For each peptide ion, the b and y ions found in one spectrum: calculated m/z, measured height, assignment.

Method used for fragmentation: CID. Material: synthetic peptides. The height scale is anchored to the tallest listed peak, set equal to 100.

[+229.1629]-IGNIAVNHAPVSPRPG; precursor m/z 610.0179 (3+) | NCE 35
mz:355.203 ab:1 annotation:y7 2+
mz:426.246 ab:2 annotation:y4
mz:459.251 ab:4 annotation:y9 2+
mz:513.278 ab:3 annotation:y5
mz:514.319 ab:3 annotation:b3
mz:516.273 ab:13 annotation:y10 2+
mz:524.809 ab:34 annotation:b8 2+
mz:560.327 ab:49 annotation:b9 2+
mz:565.807 ab:2 annotation:y11 2+
mz:627.403 ab:5 annotation:b4
mz:658.388 ab:3 annotation:b11 2+
mz:698.440 ab:11 annotation:b5
mz:701.904 ab:1 annotation:b12 2+
mz:709.399 ab:100 annotation:y7
mz:780.436 ab:18 annotation:y8
mz:797.508 ab:12 annotation:b6
mz:828.481 ab:1 annotation:b14 2+
mz:911.551 ab:19 annotation:b7
mz:917.495 ab:3 annotation:y9
mz:1031.538 ab:2 annotation:y10

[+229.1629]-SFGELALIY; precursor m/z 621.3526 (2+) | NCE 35
mz:295.165 ab:25 annotation:y2
mz:408.249 ab:4 annotation:y3
mz:521.292 ab:14 annotation:b3
mz:834.456 ab:21 annotation:b6
mz:947.540 ab:100 annotation:b7
mz:1060.624 ab:4 annotation:b8

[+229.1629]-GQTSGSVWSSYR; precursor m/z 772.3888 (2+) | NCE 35
mz:287.192 ab:16 annotation:b1
mz:338.182 ab:8 annotation:y2
mz:415.250 ab:43 annotation:b2
mz:425.214 ab:13 annotation:y3
mz:442.717 ab:6 annotation:y7 2+
mz:471.227 ab:9 annotation:y8 2+
mz:512.246 ab:20 annotation:y4
mz:516.298 ab:39 annotation:b3
mz:565.267 ab:9 annotation:y10 2+
mz:603.330 ab:29 annotation:b4
mz:629.297 ab:5 annotation:y11 2+
mz:660.351 ab:22 annotation:b5
mz:698.326 ab:41 annotation:y5
mz:747.383 ab:66 annotation:b6
mz:797.394 ab:14 annotation:y6
mz:846.452 ab:100 annotation:b7
mz:884.426 ab:11 annotation:y7
mz:941.448 ab:30 annotation:y8
mz:1028.480 ab:46 annotation:y9
mz:1032.531 ab:54 annotation:b8
mz:1119.563 ab:41 annotation:b9
mz:1129.527 ab:53 annotation:y10
mz:1206.595 ab:18 annotation:b10
mz:1257.586 ab:22 annotation:y11
mz:1369.659 ab:25 annotation:b11

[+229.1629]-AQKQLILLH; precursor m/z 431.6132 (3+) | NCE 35
mz:156.077 ab:22 annotation:y1
mz:269.161 ab:3 annotation:y2
mz:343.213 ab:4 annotation:b4 2+
mz:382.245 ab:1 annotation:y3
mz:399.755 ab:3 annotation:b5 2+
mz:456.297 ab:17 annotation:b6 2+
mz:512.839 ab:100 annotation:b7 2+
mz:569.381 ab:66 annotation:b8 2+
mz:911.588 ab:3 annotation:b6
mz:1024.672 ab:7 annotation:b7

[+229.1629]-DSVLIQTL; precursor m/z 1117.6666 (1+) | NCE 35
mz:345.197 ab:6 annotation:b1
mz:432.229 ab:10 annotation:b2
mz:531.298 ab:33 annotation:b3
mz:644.382 ab:83 annotation:b4
mz:757.466 ab:100 annotation:b5
mz:773.477 ab:1 annotation:y7
mz:885.524 ab:91 annotation:b6
mz:986.572 ab:53 annotation:b7

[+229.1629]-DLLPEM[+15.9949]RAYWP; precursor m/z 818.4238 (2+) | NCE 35
mz:302.150 ab:2 annotation:y2
mz:345.197 ab:24 annotation:b1
mz:346.679 ab:2 annotation:y5 2+
mz:458.281 ab:25 annotation:b2
mz:536.250 ab:1 annotation:y4
mz:550.802 ab:4 annotation:b7 2+
mz:571.365 ab:59 annotation:b3
mz:586.321 ab:3 annotation:b8 2+
mz:668.418 ab:34 annotation:b4
mz:692.352 ab:4 annotation:y5
mz:760.892 ab:100 annotation:b10 2+
mz:797.461 ab:38 annotation:b5
mz:839.387 ab:17 annotation:y6
mz:944.496 ab:1 annotation:b6
mz:968.429 ab:2 annotation:y7
mz:1065.482 ab:39 annotation:y8
mz:1100.597 ab:1 annotation:b7
mz:1178.566 ab:8 annotation:y9
mz:1291.650 ab:11 annotation:y10
mz:1334.698 ab:6 annotation:b9
mz:1520.777 ab:2 annotation:b10

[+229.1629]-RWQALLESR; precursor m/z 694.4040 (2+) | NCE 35
mz:262.151 ab:45 annotation:y2
mz:344.703 ab:10 annotation:y6 2+
mz:386.271 ab:12 annotation:b1
mz:442.769 ab:5 annotation:b5 2+
mz:499.311 ab:9 annotation:b6 2+
mz:504.278 ab:5 annotation:y4
mz:563.832 ab:15 annotation:b7 2+
mz:572.351 ab:5 annotation:b2
mz:607.348 ab:13 annotation:b8 2+
mz:617.362 ab:14 annotation:y5
mz:688.399 ab:5 annotation:y6
mz:700.409 ab:4 annotation:b3
mz:771.446 ab:8 annotation:b4
mz:816.457 ab:6 annotation:y7
mz:884.530 ab:8 annotation:b5
mz:997.614 ab:7 annotation:b6
mz:1002.537 ab:28 annotation:y8
mz:1126.657 ab:100 annotation:b7
mz:1213.689 ab:12 annotation:b8

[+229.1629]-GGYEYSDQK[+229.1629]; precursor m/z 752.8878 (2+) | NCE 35
mz:287.192 ab:2 annotation:b1
mz:344.213 ab:2 annotation:b2
mz:376.276 ab:8 annotation:y1
mz:504.334 ab:74 annotation:y2
mz:507.276 ab:5 annotation:b3
mz:609.796 ab:1 annotation:y8 2+
mz:619.361 ab:6 annotation:y3
mz:636.319 ab:22 annotation:b4
mz:706.393 ab:11 annotation:y4
mz:799.382 ab:8 annotation:b5
mz:869.457 ab:17 annotation:y5
mz:886.414 ab:4 annotation:b6
mz:998.499 ab:5 annotation:y6
mz:1001.441 ab:100 annotation:b7
mz:1129.500 ab:5 annotation:b8
mz:1161.562 ab:2 annotation:y7
mz:1218.584 ab:3 annotation:y8

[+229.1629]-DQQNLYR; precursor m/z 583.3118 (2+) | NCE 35
mz:175.119 ab:17 annotation:y1
mz:283.158 ab:1 annotation:y4 2+
mz:338.182 ab:7 annotation:y2
mz:345.197 ab:84 annotation:b1
mz:451.266 ab:8 annotation:y3
mz:473.256 ab:21 annotation:b2
mz:565.309 ab:19 annotation:y4
mz:601.314 ab:22 annotation:b3
mz:693.368 ab:10 annotation:y5
mz:715.357 ab:66 annotation:b4
mz:821.426 ab:100 annotation:y6
mz:828.441 ab:88 annotation:b5
mz:991.505 ab:59 annotation:b6

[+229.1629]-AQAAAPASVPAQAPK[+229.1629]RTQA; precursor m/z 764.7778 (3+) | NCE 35
mz:238.135 ab:4 annotation:y4 2+
mz:301.207 ab:10 annotation:b1
mz:429.266 ab:16 annotation:b2
mz:465.290 ab:7 annotation:y6 2+
mz:475.262 ab:4 annotation:y4
mz:500.303 ab:22 annotation:b3
mz:500.809 ab:7 annotation:y7 2+
mz:564.838 ab:3 annotation:y8 2+
mz:571.340 ab:41 annotation:b4
mz:600.357 ab:3 annotation:y9 2+
mz:642.377 ab:91 annotation:b5
mz:648.883 ab:100 annotation:y10 2+
mz:698.417 ab:13 annotation:y11 2+
mz:739.430 ab:6 annotation:b6
mz:741.933 ab:19 annotation:y12 2+
mz:777.452 ab:3 annotation:y13 2+
mz:810.467 ab:9 annotation:b7
mz:825.978 ab:85 annotation:y14 2+
mz:832.520 ab:2 annotation:y5
mz:861.497 ab:35 annotation:y15 2+
mz:897.499 ab:53 annotation:b8
mz:909.536 ab:5 annotation:b15 2+
mz:929.573 ab:22 annotation:y6
mz:932.534 ab:31 annotation:y17 2+
mz:987.586 ab:9 annotation:b16 2+
mz:996.568 ab:48 annotation:b9
mz:1000.610 ab:12 annotation:y7
mz:1128.669 ab:6 annotation:y8
mz:1164.657 ab:2 annotation:b11
mz:1199.706 ab:4 annotation:y9
mz:1292.716 ab:1 annotation:b12
mz:1296.759 ab:45 annotation:y10
mz:1363.753 ab:1 annotation:b13
mz:1395.827 ab:1 annotation:y11
mz:1482.859 ab:2 annotation:y12
mz:1650.949 ab:4 annotation:y14

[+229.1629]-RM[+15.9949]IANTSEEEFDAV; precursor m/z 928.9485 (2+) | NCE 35
mz:574.800 ab:2 annotation:b8 2+
mz:639.321 ab:5 annotation:b9 2+
mz:703.843 ab:15 annotation:b10 2+
mz:777.377 ab:10 annotation:b11 2+
mz:834.890 ab:100 annotation:b12 2+
mz:838.346 ab:15 annotation:y7
mz:870.409 ab:27 annotation:b13 2+

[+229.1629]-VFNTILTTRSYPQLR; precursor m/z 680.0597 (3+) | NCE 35
mz:288.203 ab:3 annotation:y2
mz:329.239 ab:15 annotation:b1
mz:338.692 ab:3 annotation:y5 2+
mz:416.262 ab:2 annotation:y3
mz:460.259 ab:3 annotation:y7 2+
mz:476.307 ab:11 annotation:b2
mz:510.783 ab:7 annotation:y8 2+
mz:513.314 ab:28 annotation:y4
mz:561.307 ab:5 annotation:y9 2+
mz:590.350 ab:18 annotation:b3
mz:617.849 ab:5 annotation:y10 2+
mz:638.385 ab:30 annotation:b9 2+
mz:681.901 ab:2 annotation:b10 2+
mz:691.398 ab:41 annotation:b4
mz:724.915 ab:8 annotation:y12 2+
mz:763.410 ab:87 annotation:y6
mz:781.936 ab:13 annotation:y13 2+
mz:804.482 ab:38 annotation:b5
mz:811.959 ab:8 annotation:b12 2+
mz:855.470 ab:87 annotation:y14 2+
mz:875.988 ab:100 annotation:b13 2+
mz:917.566 ab:21 annotation:b6
mz:919.511 ab:25 annotation:y7
mz:932.530 ab:64 annotation:b14 2+
mz:1018.613 ab:5 annotation:b7

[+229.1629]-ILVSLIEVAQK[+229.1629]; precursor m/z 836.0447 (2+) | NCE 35
mz:343.254 ab:48 annotation:b1
mz:376.276 ab:30 annotation:y1
mz:456.338 ab:72 annotation:b2
mz:504.334 ab:36 annotation:y2
mz:555.407 ab:75 annotation:b3
mz:558.845 ab:2 annotation:y8 2+
mz:575.371 ab:69 annotation:y3
mz:642.439 ab:46 annotation:b4
mz:674.440 ab:52 annotation:y4
mz:755.523 ab:53 annotation:b5
mz:803.482 ab:71 annotation:y5
mz:868.607 ab:52 annotation:b6
mz:916.567 ab:73 annotation:y6
mz:997.649 ab:61 annotation:b7
mz:1029.651 ab:30 annotation:y7
mz:1096.718 ab:45 annotation:b8
mz:1116.683 ab:100 annotation:y8
mz:1167.755 ab:28 annotation:b9
mz:1215.751 ab:46 annotation:y9
mz:1295.814 ab:12 annotation:b10
mz:1328.835 ab:55 annotation:y10